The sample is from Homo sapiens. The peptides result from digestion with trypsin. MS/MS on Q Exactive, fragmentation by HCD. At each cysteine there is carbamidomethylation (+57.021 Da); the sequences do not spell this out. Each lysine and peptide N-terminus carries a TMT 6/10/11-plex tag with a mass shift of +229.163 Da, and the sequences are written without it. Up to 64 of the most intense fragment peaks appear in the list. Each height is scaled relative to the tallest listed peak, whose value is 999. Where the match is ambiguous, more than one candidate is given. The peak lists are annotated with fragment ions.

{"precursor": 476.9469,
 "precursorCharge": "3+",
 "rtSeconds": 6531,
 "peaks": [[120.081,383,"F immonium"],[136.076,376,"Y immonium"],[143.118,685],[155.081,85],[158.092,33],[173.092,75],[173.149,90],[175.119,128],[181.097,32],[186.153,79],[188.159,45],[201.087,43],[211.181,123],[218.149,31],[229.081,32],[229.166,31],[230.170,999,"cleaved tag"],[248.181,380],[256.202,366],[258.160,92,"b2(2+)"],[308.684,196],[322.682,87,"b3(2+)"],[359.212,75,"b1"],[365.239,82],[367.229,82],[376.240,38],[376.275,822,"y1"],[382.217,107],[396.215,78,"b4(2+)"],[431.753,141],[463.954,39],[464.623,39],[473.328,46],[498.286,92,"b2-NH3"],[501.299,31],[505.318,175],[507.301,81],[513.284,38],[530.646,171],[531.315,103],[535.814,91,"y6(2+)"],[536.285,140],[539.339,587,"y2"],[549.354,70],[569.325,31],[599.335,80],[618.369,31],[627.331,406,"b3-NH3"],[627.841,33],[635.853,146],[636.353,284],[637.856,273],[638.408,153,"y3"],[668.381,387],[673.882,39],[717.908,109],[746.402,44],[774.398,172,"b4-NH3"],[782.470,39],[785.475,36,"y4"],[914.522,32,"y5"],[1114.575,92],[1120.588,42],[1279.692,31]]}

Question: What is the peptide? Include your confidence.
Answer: EREFVYK
Match confidence: 99%

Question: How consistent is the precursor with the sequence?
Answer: Calculation gives m/z 476.9466, hence an error of +0.7 ppm.

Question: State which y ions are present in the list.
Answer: y1, y2, y3, y4, y5 and y6.

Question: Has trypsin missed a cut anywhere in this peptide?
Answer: 1 in total, after R2.

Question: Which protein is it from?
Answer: Ferry endosomal RAB5 effector complex subunit 3 (FERRY3, Q9NQ89), residues 12 to 18.